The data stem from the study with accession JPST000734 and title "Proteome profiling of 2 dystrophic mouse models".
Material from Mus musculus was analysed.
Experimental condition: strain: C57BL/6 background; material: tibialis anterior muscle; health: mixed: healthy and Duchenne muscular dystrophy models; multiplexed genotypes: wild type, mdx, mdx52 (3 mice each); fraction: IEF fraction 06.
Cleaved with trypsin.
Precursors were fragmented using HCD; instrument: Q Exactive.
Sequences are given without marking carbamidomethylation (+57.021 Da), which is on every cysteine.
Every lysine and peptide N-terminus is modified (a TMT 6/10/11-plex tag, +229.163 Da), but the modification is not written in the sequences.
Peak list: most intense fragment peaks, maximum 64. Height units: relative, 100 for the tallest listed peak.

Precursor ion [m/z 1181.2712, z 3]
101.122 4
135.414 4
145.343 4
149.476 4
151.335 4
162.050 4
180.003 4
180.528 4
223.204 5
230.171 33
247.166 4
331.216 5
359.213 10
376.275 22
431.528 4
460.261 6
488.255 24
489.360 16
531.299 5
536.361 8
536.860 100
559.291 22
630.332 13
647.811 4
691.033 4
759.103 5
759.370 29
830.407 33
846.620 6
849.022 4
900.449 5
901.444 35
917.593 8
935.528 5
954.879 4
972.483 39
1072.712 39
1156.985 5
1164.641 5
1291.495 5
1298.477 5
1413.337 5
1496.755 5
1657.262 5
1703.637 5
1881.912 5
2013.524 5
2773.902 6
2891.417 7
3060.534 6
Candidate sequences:
- EEAAEAAAPASQNGDDLENLEDPEKLK: 90%
Chemical formula: C142[13C]12H248N35[15N]3O56
Mass error: -3.5 ppm
Backbone bonds with an ion: 12 of 26
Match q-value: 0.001
Species: Mus musculus
Neutral mass: 3540.792 Da
Order not fixed by the main ion series: P9-D22, P23-E24
Ion assignments:
101.122 4 n/a
135.414 4 n/a
145.343 4 n/a
149.476 4 n/a
151.335 4 n/a
162.050 4 n/a
180.003 4 n/a
180.528 4 n/a
223.204 5 n/a
230.171 33 whole tag
247.166 4 n/a
331.216 5 a1
359.213 10 b1
376.275 22 y1
431.528 4 n/a
460.261 6 a2
488.255 24 b2
489.360 16 y2
531.299 5 a3
536.361 8 n/a
536.860 100 y5 2+
559.291 22 b3
630.332 13 b4
647.811 4 n/a
691.033 4 n/a
759.103 5 n/a
759.370 29 b5
830.407 33 b6
846.620 6 y3
849.022 4 n/a
900.449 5 n/a
901.444 35 b7
917.593 8 n/a
935.528 5 n/a
954.879 4 n/a
972.483 39 b8
1072.712 39 y5
1156.985 5 n/a
1164.641 5 n/a
1291.495 5 n/a
1298.477 5 n/a
1413.337 5 n/a
1496.755 5 n/a
1657.262 5 n/a
1703.637 5 n/a
1881.912 5 n/a
2013.524 5 n/a
2773.902 6 n/a
2891.417 7 n/a
3060.534 6 n/a